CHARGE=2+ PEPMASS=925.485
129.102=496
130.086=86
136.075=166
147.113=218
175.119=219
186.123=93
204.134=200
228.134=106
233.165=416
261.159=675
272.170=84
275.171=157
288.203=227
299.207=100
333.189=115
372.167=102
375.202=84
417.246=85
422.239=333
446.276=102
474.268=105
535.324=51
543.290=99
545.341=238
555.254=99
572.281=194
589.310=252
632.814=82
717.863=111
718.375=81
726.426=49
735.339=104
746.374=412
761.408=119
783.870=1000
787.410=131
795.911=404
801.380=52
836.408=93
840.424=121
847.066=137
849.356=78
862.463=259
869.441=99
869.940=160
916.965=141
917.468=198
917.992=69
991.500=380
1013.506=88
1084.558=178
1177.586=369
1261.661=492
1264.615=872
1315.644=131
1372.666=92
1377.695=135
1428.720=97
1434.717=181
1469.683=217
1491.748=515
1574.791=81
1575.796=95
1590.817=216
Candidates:
#1 KFNAQPDQLC(cam)LIFAGK [confident]
Mods: carbamidomethylation on C10 | Calculated monoisotopic mass: 1848.9556 Da | Intensity explained: 26% | Bond coverage: 8 of 15 | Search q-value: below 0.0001 | Protein match: Ubiquilin-like protein (100114641, A0A7M7HEF8) | Position in protein: 42-57 | Protein's organism: Nasonia vitripennis
Peaks accounted for: 129.102 is y1-H2O; 130.086 is y1-NH3; 147.113 is y1; 186.123 is y2-H2O; 204.134 is y2; 275.171 is y3; 422.239 is y4; 535.324 is y5; 572.281 is b5-NH3; 589.310 is b5; 801.380 is b7; 916.965 is parent-NH3²⁺; 917.468 is parent-NH3²⁺ iso1; 1261.661 is y11; 1315.644 is b11; 1428.720 is b12; 1574.791 is y14; 1575.796 is b13

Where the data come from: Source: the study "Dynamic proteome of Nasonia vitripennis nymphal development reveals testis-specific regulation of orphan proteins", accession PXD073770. Species sampled: Nasonia vitripennis. The protein sample was treated with trypsin for digestion. The instrument in this experiment was Q Exactive HF.